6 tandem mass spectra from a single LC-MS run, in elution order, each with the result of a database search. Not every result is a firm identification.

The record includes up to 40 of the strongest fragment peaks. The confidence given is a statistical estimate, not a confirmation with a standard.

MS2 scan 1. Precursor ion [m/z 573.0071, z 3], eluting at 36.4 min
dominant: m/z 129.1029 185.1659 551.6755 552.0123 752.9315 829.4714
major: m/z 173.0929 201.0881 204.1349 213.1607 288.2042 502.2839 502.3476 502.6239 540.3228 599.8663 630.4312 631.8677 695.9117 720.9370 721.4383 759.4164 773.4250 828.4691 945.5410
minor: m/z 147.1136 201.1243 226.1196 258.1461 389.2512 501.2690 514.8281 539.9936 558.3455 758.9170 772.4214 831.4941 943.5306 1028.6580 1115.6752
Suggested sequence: VINKM[Oxidation]SPTSLKITLR
Posterior probability: 99%
Identified fragments: a2 (185.1659); b2 (213.1607); y2 (288.2042); y3 (389.2512); y9++ (514.8281); precursor-CH4SO+++ (551.6755); precursor-CH4SO+++ iso1 (552.0123); y10++ (558.3455); y11-CH4SO++ (599.8663); y5 (630.4312); y11++ (631.8677); y12++ (695.9117); y13-CH4SO++ (720.9370); y13-CH4SO++ iso1 (721.4383); y13++ (752.9315); y9 (1028.6580); y10 (1115.6752)

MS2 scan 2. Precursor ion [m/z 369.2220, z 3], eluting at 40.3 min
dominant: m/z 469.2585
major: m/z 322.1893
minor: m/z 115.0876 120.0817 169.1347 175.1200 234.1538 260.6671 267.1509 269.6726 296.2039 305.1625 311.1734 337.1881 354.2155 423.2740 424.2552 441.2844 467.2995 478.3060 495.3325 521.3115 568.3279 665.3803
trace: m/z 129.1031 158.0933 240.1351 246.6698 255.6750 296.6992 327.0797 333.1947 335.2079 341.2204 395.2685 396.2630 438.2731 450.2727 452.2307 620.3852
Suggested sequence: QKIAPVFFR
Posterior probability: 99%
Identified fragments: imm F (120.0817); y1-NH3 (158.0933); y1 (175.1200); b2-NH3 (240.1351); b5-H2O++ (260.6671); b5++ (269.6726); y2-NH3 (305.1625); y2 (322.1893); y5++ (333.1947); b4-H2O (423.2740); b4-NH3 (424.2552); b4 (441.2844); y3-NH3 (452.2307); y3 (469.2585); b5-NH3 (521.3115); y4 (568.3279); b6-NH3 (620.3852); y5 (665.3803)

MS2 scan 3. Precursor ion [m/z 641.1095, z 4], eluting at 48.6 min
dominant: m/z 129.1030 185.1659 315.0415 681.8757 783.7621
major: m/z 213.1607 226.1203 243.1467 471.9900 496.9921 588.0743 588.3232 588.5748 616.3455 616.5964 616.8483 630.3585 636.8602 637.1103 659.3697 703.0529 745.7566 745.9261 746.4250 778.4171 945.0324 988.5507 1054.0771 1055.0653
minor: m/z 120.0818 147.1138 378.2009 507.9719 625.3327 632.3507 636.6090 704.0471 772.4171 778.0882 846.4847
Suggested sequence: VINKMSPTSLKITLRQLMEGSSK
Posterior probability: 90%
Identified fragments: y1-H2O (129.1030); y1 (147.1138); a2 (185.1659); b2 (213.1607); internal NK (243.1467); y4 (378.2009); y21++++ (588.0743); y21++++ iso1 (588.3232); y21++++ iso2 (588.5748); y22++++ (616.3455); y22++++ iso1 (616.5964); y22++++ iso2 (616.8483); y11++ (625.3327); y17+++ (630.3585); precursor-H2O++++ (636.6090); precursor-NH3++++ (636.8602); precursor-NH3++++ iso1 (637.1103); y18+++ (659.3697); y12++ (681.8757); y19+++ (703.0529); y20+++ (745.7566); y13++ (745.9261); y13++ iso1 (746.4250); y21+++ (783.7621); y17++ (945.0324); y18++ (988.5507); y19++ (1054.0771)

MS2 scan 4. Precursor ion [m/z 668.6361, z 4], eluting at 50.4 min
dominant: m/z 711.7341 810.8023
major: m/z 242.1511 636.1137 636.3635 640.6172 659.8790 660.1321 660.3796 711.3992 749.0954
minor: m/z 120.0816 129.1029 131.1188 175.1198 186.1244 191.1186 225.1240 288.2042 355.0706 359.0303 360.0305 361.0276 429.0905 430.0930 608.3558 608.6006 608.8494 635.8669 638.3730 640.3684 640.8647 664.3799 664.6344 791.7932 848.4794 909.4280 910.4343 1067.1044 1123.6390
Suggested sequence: LQGKLGYFLALTGFRLKGRDVYR
Posterior probability: 60%
Runners-up: other, probability 40%
Identified fragments: imm F (120.0816); y1 (175.1198); b2-NH3 (225.1240); b2 (242.1511); y21++++ (608.3558); y22++++ (640.3684); y22++++ iso1 (640.6172); y22++++ iso2 (640.8647); precursor-NH3++++ (664.3799); precursor-NH3++++ iso1 (664.6344); y18+++ (711.3992); y18+++ iso1 (711.7341); y19+++ (749.0954); y20+++ (791.7932); y21+++ (810.8023)

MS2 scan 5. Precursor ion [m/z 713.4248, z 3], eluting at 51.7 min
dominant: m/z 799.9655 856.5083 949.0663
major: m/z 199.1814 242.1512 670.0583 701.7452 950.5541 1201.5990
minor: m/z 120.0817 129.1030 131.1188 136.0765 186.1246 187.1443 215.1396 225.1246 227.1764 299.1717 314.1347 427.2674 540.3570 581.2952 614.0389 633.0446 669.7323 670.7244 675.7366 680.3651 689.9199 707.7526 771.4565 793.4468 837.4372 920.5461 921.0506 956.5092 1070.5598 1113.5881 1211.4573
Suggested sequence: LQGKLGYFLALTGFRLKGR
Posterior probability: 90%
Identified fragments: imm F (120.0817); imm Y (136.0765); internal GK (186.1246); internal LT-CO (187.1443); internal LT (215.1396); b2-NH3 (225.1246); b2 (242.1512); b3 (299.1717); b4 (427.2674); b5 (540.3570); y16+++ (614.0389); y17+++ (633.0446); y18+++ (675.7366); y12++ (689.9199); precursor-NH3+++ (707.7526); y13++ (771.4565); y14++ (799.9655); y15++ (856.5083); y16++ (920.5461); y16++ iso1 (921.0506); y17++ (949.0663)

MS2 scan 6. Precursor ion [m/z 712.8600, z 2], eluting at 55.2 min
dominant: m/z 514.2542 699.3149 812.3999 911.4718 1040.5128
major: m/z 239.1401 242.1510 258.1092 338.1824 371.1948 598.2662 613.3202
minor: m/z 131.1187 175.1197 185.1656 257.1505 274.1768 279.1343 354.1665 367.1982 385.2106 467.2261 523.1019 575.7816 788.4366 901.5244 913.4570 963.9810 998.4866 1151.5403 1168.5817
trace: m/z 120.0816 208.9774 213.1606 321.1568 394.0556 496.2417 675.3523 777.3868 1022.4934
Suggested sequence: [Acetyl]-TLQEVLTMEYR
Posterior probability: 99%
Identified fragments: y1 (175.1197); internal VL-CO (185.1656); internal VL (213.1606); b2-H2O (239.1401); internal LQ (242.1510); b2 (257.1505); internal QE (258.1092); y2-NH3 (321.1568); y2 (338.1824); b3-H2O (367.1982); internal LQE (371.1948); b3 (385.2106); y3 (467.2261); b4-H2O (496.2417); b4 (514.2542); y9-H2O++ (575.7816); y4 (598.2662); b5 (613.3202); y5 (699.3149); y6 (812.3999); y7 (911.4718); y8-H2O (1022.4934); y8 (1040.5128); y9-NH3 (1151.5403); y9 (1168.5817)

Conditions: The material is from Homo sapiens. The protease used was trypsin. The fragments were produced by HCD.